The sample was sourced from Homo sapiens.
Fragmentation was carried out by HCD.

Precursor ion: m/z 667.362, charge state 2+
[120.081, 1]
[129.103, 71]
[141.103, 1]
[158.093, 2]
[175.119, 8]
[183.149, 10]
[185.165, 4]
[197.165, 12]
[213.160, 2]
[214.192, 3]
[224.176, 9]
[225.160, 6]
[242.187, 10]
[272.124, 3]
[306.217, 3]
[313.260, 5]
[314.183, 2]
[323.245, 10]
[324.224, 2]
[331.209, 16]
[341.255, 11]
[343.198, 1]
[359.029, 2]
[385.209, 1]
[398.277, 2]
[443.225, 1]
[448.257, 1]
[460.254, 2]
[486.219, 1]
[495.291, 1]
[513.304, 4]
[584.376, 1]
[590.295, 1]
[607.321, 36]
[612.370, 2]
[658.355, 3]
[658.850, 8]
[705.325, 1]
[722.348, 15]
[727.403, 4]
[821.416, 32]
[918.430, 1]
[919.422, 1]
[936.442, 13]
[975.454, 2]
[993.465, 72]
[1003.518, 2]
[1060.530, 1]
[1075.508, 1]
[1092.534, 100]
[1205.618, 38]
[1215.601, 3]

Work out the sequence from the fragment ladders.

From precursor m/z 667.362 and charge 2+, the neutral mass comes to 1332.709 Da.

y series, C-terminal end first, starting from the mass of water plus a proton (19.018):
y1 175.119: +156.101 = R
y? 331.209: +156.090 = a gap that may be R, or G + V (this step gives no order)
y? 460.254: +129.045 = E
y? 607.321: +147.067 = F
y? 722.348: +115.027 = D
y? 821.416: +99.068 = V
y? 936.442: +115.026 = D
y? 993.465: +57.023 = G
y? 1092.534: +99.069 = V
y? 1205.618: +113.084 = L/I
Spacing between the final y ion and MH+: 128.10 = K

Series: b; read from: N-terminus; start: a proton (1.007):
b2 242.187: +241.180 = a gap that may be K + L/I (this step gives no order)
b3 341.255: +99.068 = V
b4 398.277: +57.022 = G
b5 513.304: +115.027 = D
b6 612.370: +99.066 = V
b7 727.403: +115.033 = D
b9 1003.518: +276.115 = a gap that may be E + F (this step gives no order)
b10 1060.530: +57.012 = G
Step from the last b ion to MH+ less water: 255.18 = a gap that may be R + V (this step gives no order)

Given the precursor mass, the b ion at 1060.530 and the y ion at 175.119 break bonds that are 99.07 apart: V

The peptide assignment is KLVGDVDFEGVR, for which the calculated mass is 1332.704 Da. Telling L from I takes more than these masses.

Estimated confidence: 99%
Fragment matches:
ion	m/z
Imm-F	120.081
y1-NH3	158.093
y1	175.119
int. LV-CO	185.165
int. LV	213.160
a2	214.192
b2-H2O	224.176
b2-NH3	225.160
b2	242.187
int. VGD	272.124
a3	313.260
y3-NH3	314.183
b3-H2O	323.245
y3	331.209
b3	341.255
int. LVGD	385.209
b4	398.277
y4-NH3	443.225
y4	460.254
b5-H2O	495.291
b5	513.304
a6	584.376
y5-NH3	590.295
y5	607.321
b6	612.370
prec-H2O 2+	658.355
prec-NH3 2+	658.850
y6-NH3	705.325
y6	722.348
b7	727.403
y7	821.416
y8-H2O	918.430
y8-NH3	919.422
y8	936.442
y9-H2O	975.454
y9	993.465
b9	1003.518
b10	1060.530
y10-NH3	1075.508
y10	1092.534
y11	1205.618